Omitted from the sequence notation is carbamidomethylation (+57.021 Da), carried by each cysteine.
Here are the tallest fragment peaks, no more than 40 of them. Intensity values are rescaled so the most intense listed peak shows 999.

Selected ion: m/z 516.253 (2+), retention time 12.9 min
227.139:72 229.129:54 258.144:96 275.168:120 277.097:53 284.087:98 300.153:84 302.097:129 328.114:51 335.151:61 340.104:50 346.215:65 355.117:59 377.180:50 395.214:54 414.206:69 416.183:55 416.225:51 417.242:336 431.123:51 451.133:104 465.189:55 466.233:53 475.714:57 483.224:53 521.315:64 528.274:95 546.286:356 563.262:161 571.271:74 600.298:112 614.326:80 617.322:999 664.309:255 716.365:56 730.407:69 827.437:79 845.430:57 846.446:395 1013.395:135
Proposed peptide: GEDLAEAAQK [secure]
Mods: none | Elemental formula: C42H70N12O18 | Calculated monoisotopic mass: 1030.4931 Da | Explained intensity: 51% | Cleavages seen: 6 of 9 | Order not fixed by the main ion series: G1-E2, Q9-K10
Peak labels: y2+ at 275.168, y4+ at 417.242, y5+ at 546.286, y6+ at 617.322, y7+ at 730.407, y8+ at 845.430, b3+ at 302.097, y2-NH3+ at 258.144, y5-H2O+ at 528.274, y6-NH3+ at 600.298, b3-H2O+ at 284.087, int. DLA at 300.153

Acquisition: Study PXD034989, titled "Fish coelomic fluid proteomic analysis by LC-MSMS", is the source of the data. Enzyme: trypsin. The mass spectrometer used for acquisition was timsTOF Pro.